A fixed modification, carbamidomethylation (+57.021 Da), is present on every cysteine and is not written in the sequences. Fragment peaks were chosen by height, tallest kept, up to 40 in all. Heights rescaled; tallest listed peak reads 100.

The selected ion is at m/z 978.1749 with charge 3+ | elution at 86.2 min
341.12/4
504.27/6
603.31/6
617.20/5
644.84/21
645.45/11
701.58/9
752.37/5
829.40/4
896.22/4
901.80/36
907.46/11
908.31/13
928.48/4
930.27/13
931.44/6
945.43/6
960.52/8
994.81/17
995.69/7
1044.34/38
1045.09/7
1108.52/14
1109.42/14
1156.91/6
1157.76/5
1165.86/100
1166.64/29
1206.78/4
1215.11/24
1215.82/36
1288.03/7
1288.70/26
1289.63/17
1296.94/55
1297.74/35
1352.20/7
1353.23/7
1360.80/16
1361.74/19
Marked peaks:
b3: 341.12
b4: 504.27
b5: 603.31
y11++: 644.84
y12++: 701.58
y13++: 752.37
b7-NH3: 829.40
y23+++: 907.46
b8-NH3: 928.48
y16++: 930.27
y17++: 994.81
y18++: 1044.34
y19++: 1108.52
y20++: 1165.86
y21++: 1215.11
y11: 1288.70
y11 M+1: 1289.63
y22++: 1296.94
y23++: 1360.80
Candidate sequences: {"VIQYVNEVENELTIPVEEESTLKEK": "fairly high"}
Modified residues: none; Elemental formula: C129H210N30O47; Matched intensity: 59%; Cleavages seen: 11 of 24; Taxon: Thermaerobacillus caldiproteolyticus; Order taken from the database: V1-I2, N10-L12, P15-K25

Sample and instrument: The sample was obtained from Thermaerobacillus caldiproteolyticus. Conditions of this sample: strain: 1A02591; material: culture supernatant (secretome); medium: casein medium (0.3% casein, 0.2% yeast extract, artificial seawater, pH 7.5); time: 12 h growth at 55°C; extract: TCA/acetone precipitated proteins, trypsin digest; genome: JAEILW000000000. Protease used: trypsin. Spectra were acquired by CID fragmentation; the instrument was LTQ Orbitrap Elite. The fragment scans are low resolution (about ±0.5 m/z).